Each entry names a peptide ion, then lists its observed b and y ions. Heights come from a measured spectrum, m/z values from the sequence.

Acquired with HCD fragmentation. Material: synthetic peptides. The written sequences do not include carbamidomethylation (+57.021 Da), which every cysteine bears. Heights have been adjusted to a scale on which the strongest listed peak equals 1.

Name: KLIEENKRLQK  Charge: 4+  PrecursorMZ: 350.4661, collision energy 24
```
522.793(1.00) "y8^2"
579.336(0.48) "y9^2"
262.836(0.44) "y6^3"
424.254(0.44) "y10^3"
386.559(0.22) "y9^3"
458.272(0.22) "y7^2"
393.751(0.19) "y6^2"
336.729(0.11) "y5^2"
147.113(0.07) "y1"
242.186(0.07) "b2"
305.851(0.07) "y7^3"
355.270(0.07) "b3"
418.251(0.07) "b10^3"
484.313(0.07) "b4"
272.682(0.04) "y4^2"
```

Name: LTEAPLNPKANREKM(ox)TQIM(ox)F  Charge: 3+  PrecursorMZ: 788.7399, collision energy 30
```
975.500(1.00) "y16^2"
215.139(0.50) "b2"
1075.540(0.32) "y18^2"
813.411(0.28) "y13^2"
1011.019(0.26) "y17^2"
344.182(0.24) "b3"
313.122(0.21) "y2"
870.432(0.15) "y14^2"
415.219(0.12) "b4"
1126.064(0.11) "y19^2"
166.086(0.10) "y1"
926.974(0.08) "y15^2"
1026.549(0.07) "b18^2"
970.007(0.06) "b17^2"
```

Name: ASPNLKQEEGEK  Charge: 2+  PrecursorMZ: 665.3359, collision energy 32
```
586.301(1.00) "y10^2"
847.416(0.18) "y7"
629.817(0.15) "y11^2"
719.321(0.12) "y6"
960.500(0.12) "y8"
333.177(0.08) "y3"
1074.543(0.08) "y9"
1171.595(0.08) "y10"
147.113(0.07) "y1"
462.219(0.06) "y4"
537.775(0.06) "y9^2"
591.262(0.05) "y5"
159.076(0.04) "b2"
276.155(0.02) "y2"
370.172(0.02) "b4"
483.256(0.02) "b5"
480.753(0.01) "y8^2"
```

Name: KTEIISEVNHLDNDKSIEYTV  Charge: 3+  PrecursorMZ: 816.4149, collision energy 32
```
219.134(1.00) "y2"
110.071(0.52) "H immonium"
804.897(0.36) "b14^2"
576.306(0.34) "b10^2"
472.277(0.26) "b4"
585.361(0.26) "b5"
1014.547(0.26) "b9"
230.150(0.21) "b2"
382.197(0.18) "y3"
912.460(0.18) "b16^2"
1033.524(0.18) "b18^2"
690.362(0.16) "b12^2"
801.435(0.15) "b7"
118.086(0.13) "y1"
717.349(0.13) "y12^2"
359.193(0.11) "b3"
868.944(0.11) "b15^2"
1151.605(0.11) "b10"
632.848(0.10) "b11^2"
900.504(0.10) "b8"
969.002(0.10) "b17^2"
747.383(0.08) "b13^2"
1183.548(0.08) "y10"
774.370(0.07) "y13^2"
954.478(0.07) "y8"
988.484(0.07) "y17^2"
1109.547(0.07) "y19^2"
1115.055(0.07) "b19^2"
672.393(0.05) "b6"
888.426(0.05) "y15^2"
1045.026(0.05) "y18^2"
624.324(0.03) "y5"
```

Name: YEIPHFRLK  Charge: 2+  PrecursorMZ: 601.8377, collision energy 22
```
797.478(1.00) "y6"
293.113(0.78) "b2"
455.785(0.56) "y7^2"
399.243(0.44) "y6^2"
406.197(0.22) "b3"
```

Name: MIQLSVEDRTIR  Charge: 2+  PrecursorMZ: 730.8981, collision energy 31
```
373.190(1.00) "b3"
545.352(0.95) "y4"
175.119(0.86) "y1"
608.836(0.40) "y10^2"
245.132(0.32) "b2"
1286.677(0.28) "b11"
389.251(0.22) "y3"
665.378(0.21) "y11^2"
544.807(0.19) "y9^2"
486.274(0.17) "b4"
660.379(0.16) "y5"
975.522(0.15) "y8"
916.444(0.13) "b8"
288.203(0.11) "y2"
573.307(0.11) "b5"
1088.606(0.09) "y9"
1173.593(0.09) "b10"
488.265(0.08) "y8^2"
801.417(0.06) "b7"
888.490(0.06) "y7"
789.421(0.05) "y6"
444.749(0.03) "y7^2"
395.214(0.02) "y6^2"
587.300(0.02) "b10^2"
```

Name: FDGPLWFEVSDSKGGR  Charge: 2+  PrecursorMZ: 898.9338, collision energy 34
```
1081.527(1.00) "y10"
934.459(0.50) "y9"
1267.607(0.46) "y11"
504.289(0.45) "y5"
706.348(0.30) "y7"
805.416(0.29) "y8"
289.162(0.10) "y3"
320.124(0.09) "b3"
619.316(0.08) "y6"
175.119(0.07) "y1"
1380.691(0.07) "y12"
530.261(0.06) "b5"
716.340(0.06) "b6"
263.103(0.04) "b2"
417.177(0.04) "b4"
417.257(0.04) "y4"
541.267(0.04) "y10^2"
634.307(0.04) "y11^2"
767.886(0.04) "y14^2"
739.375(0.03) "y13^2"
232.140(0.02) "y2"
863.409(0.02) "b7"
1477.743(0.02) "y13"
1534.765(0.02) "y14"
```

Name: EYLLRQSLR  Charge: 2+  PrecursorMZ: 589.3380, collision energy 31
```
524.817(1.00) "y8^2"
175.119(0.77) "y1"
293.113(0.40) "b2"
1003.557(0.37) "b8"
503.294(0.30) "y4"
406.197(0.13) "b3"
890.473(0.12) "b7"
375.235(0.11) "y3"
675.382(0.10) "b5"
443.285(0.09) "y7^2"
288.203(0.03) "y2"
803.441(0.03) "b6"
330.201(0.02) "y5^2"
```